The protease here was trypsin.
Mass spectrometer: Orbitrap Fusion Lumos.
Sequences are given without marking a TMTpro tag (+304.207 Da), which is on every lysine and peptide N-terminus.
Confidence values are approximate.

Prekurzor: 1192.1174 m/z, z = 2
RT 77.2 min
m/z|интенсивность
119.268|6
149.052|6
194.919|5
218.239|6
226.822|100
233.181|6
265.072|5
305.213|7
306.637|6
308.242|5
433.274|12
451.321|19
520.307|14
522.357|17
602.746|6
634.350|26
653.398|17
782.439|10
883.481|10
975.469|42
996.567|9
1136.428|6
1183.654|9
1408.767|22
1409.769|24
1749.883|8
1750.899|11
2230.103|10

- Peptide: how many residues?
  16 residues long.

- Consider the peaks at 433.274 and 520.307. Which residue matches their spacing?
  A gap of 87.033 fits serine (S), residue mass 87.032.

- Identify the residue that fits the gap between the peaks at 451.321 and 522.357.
  The separation is 71.036, consistent with alanine (A) at residue mass 71.037.

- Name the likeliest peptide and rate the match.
  QSNPEDPESVLTEMAK [secure]

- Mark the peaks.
  451.321: y1
522.357: y2
653.398: y3
782.439: y4
883.481: y5
996.567: y6
1408.767: y10
1749.883: y13
433.274: b1
520.307: b2
634.350: b3
975.469: b6
305.213: intact tag
1409.769: y10 iso1
1750.899: y13 iso1